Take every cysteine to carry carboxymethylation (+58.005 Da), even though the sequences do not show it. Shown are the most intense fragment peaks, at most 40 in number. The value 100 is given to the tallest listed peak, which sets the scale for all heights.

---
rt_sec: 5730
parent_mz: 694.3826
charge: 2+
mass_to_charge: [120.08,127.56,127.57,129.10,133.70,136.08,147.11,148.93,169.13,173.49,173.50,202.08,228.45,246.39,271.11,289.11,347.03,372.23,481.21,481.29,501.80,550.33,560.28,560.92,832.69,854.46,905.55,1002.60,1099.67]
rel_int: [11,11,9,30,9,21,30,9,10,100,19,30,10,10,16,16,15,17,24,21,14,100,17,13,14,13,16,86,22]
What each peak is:
- y1 +K, 147.11
- y8, 905.55
- y9 +P, 1002.60
- y9++, 501.80
- y10 +P, 1099.67
- y10++, 550.33
- b2 +SN, 202.08
- b3 +S, 289.11
- y1-H2O, 129.10
- b3-H2O, 271.11
- imm Y, 136.08
Peptide candidates:
  SNSPPGLLNVYVK - 90%
Modifications: none | Molecular formula: C63H102N16O19 | Calculated monoisotopic mass: 1386.7507 Da | Protein match: Receptor-type tyrosine-protein phosphatase mu (PTPRM, P28827) | Measured neutral mass: 1386.751 Da

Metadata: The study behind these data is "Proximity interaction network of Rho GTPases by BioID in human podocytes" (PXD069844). Sample organism: Homo sapiens. enzyme=trypsin. For these measurements the instrument was Orbitrap Fusion.